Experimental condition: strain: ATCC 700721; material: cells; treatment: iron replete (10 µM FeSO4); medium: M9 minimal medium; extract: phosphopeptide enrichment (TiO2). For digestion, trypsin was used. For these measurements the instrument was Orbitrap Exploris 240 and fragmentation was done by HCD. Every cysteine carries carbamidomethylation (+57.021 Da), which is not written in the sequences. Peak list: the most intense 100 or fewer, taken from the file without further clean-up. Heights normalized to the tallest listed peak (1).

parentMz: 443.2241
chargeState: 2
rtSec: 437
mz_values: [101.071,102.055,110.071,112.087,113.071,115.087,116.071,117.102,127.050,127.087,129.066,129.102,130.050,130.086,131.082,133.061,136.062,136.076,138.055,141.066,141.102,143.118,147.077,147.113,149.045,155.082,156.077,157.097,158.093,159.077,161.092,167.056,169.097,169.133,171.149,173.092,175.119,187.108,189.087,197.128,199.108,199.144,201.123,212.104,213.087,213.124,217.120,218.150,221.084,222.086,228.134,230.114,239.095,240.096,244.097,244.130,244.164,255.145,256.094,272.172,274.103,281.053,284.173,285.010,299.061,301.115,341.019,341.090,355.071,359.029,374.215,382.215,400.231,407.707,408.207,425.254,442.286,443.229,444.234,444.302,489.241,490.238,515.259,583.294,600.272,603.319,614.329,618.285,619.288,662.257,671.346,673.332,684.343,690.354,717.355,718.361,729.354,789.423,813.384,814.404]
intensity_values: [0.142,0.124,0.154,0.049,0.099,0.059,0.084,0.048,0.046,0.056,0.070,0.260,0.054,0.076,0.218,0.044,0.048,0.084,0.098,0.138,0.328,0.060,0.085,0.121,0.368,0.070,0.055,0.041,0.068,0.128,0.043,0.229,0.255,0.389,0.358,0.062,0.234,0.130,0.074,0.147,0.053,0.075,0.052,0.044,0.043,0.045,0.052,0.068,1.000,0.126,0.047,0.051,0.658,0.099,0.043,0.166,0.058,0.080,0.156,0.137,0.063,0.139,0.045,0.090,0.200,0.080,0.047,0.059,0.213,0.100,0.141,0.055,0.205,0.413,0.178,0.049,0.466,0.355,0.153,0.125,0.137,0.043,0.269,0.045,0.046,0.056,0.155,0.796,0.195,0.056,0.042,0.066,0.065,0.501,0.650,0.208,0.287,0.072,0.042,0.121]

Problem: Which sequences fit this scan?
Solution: APVEDQAR
Certainty: 99%

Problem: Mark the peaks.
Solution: immonium Q at 101.07; immonium E at 102.06; immonium R-NH3 at 112.09; a2 at 141.10; y1-NH3 at 158.09; b2 at 169.10; y1 at 175.12; y3 at 374.22; y7++ at 407.71; y7++ isotope at 408.21; y4 at 489.24; y5-H2O at 600.27; y5 at 618.29; y5 isotope at 619.29; y6 at 717.36; y6 isotope at 718.36; y7 at 814.40

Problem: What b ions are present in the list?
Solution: b2.

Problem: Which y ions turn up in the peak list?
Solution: y1, y3, y4, y5, y6 and y7.

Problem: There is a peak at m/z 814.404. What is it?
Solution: What appears at m/z 814.404 is y7, namely the last 7 residues (PVEDQAR), charge 1+.

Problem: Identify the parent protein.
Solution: NADH-quinone oxidoreductase subunit G (nuoG, Q8XCX2), residues 449 to 456.